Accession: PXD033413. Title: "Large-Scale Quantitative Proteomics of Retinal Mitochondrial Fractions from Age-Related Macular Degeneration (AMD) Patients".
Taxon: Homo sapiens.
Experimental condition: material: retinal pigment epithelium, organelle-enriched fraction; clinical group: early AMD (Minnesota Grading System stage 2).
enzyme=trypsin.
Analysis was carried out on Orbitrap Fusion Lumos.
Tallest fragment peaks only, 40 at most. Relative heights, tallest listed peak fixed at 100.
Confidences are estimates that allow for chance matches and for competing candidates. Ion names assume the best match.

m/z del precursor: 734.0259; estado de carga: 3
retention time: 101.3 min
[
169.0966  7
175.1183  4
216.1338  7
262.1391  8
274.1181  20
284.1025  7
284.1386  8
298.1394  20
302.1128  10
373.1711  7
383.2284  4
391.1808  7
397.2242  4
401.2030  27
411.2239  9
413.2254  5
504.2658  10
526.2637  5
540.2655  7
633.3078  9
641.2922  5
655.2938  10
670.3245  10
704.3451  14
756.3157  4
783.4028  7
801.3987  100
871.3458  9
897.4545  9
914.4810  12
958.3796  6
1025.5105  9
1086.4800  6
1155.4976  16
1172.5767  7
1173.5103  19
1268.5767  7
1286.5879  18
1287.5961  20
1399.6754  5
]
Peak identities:
mz,ion
262.14,y2 +DK
391.18,y3 +E
504.27,y4 +I
633.31,y5 +E
704.35,y6 +A
801.40,y7 +P
401.20,y7^2
914.48,y8 +L
216.13,b2 +SK
1086.48,b9
1173.51,b10 +S
1286.59,b11 +L
1399.68,b12 +L
373.17,y3-H2O
897.45,y8-NH3
1155.50,b10-H2O
1268.58,b11-H2O
169.10,int PA
284.14,int PW
298.14,int PAE
397.22,int PWL
411.22,int LPAE
526.26,int PWLE
540.27,int PAEIE
641.29,int PWLED
655.29,int PAEIED
756.32,int PWLEDD
1287.60,b11+i
Proposed peptides:
1) SKPWLEDDDSLLPAEIEDK | 99%
Molecular formula: C97H150N22O36 | Calculated monoisotopic mass: 2199.0583 Da | Precursor mass error: -1.1 ppm | Bonds covered: 10 of 18 | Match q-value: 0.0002 | Protein's organism: Homo sapiens | Neutral mass: 2199.056 Da | Termini: one end was not made by the enzyme | Residues the ladder does not order: S1-K2, P3-D9, D18-K19